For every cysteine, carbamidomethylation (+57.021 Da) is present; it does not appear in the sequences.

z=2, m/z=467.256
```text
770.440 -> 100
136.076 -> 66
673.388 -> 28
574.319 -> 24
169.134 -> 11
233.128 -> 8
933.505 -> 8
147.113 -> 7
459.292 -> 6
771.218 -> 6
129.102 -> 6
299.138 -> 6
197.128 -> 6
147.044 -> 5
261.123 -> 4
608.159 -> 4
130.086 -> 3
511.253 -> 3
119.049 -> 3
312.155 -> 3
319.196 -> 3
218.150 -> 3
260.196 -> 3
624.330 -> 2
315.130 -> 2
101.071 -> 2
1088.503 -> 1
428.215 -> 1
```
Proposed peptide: YPVDAQLK 99%
PTMs: none
Elemental formula: C43H68N10O13
Intensity explained: 91%
Protein: Bifunctional protein PutA (putA, P09546)
Position in protein: 1129-1136
Residues whose order the peaks leave open: A5-Q6
Marked peaks:
101.07: immonium Q
129.10: y1-H2O
130.09: y1-NH3
136.08: immonium Y
147.11: y1
169.13: internal-PV-CO
197.13: internal-PV
233.13: a2
260.20: y2
261.12: b2
312.16: internal-PVD
315.13: internal-DAQ
428.22: internal-DAQL
459.29: y4
511.25: internal-PVDAQ
574.32: y5
624.33: internal-PVDAQL
673.39: y6
770.44: y7
933.51: precursor

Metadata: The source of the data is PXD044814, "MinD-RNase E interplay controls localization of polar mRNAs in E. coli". Source organism: Escherichia coli. Proteolysis was carried out with trypsin. The mass spectrometer was Q Exactive Plus. Fragment m/z values are singly charged equivalents where a charge could be assigned, and as recorded otherwise.